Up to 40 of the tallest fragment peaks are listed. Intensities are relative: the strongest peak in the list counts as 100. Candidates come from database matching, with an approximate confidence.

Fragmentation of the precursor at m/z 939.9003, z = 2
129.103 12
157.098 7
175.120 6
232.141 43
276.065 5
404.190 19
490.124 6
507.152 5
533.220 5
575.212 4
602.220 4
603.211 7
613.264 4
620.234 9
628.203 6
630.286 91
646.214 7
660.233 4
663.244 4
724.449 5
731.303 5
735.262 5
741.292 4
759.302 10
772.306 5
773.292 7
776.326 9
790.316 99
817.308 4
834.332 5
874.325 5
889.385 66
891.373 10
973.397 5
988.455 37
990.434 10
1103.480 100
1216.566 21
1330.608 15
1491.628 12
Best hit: GVSGSC(+57.02)N(+0.98)IDVVC(+57.02)PEGDGR, 50%
Precursor neutral mass: 1877.786 Da
Fragment ions: 129.103 a2, 157.098 b2, 175.120 y1, 232.141 y2, 276.065 int(C(+57.02)N(+0.98)), 404.190 y4, 613.264 y6-NH3, 630.286 y6, 646.214 b7-NH3, 663.244 b7, 759.302 b8-NH3, 772.306 y7-H2O, 773.292 y7-NH3, 776.326 b8, 790.316 y7, 874.325 b9-NH3, 889.385 y8, 973.397 b10-NH3, 988.455 y9, 1103.480 y10, 1216.566 y11, 1491.628 y13

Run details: Sample organism: Homo sapiens. Proteolysis: trypsin. Peptides were fragmented with HCD.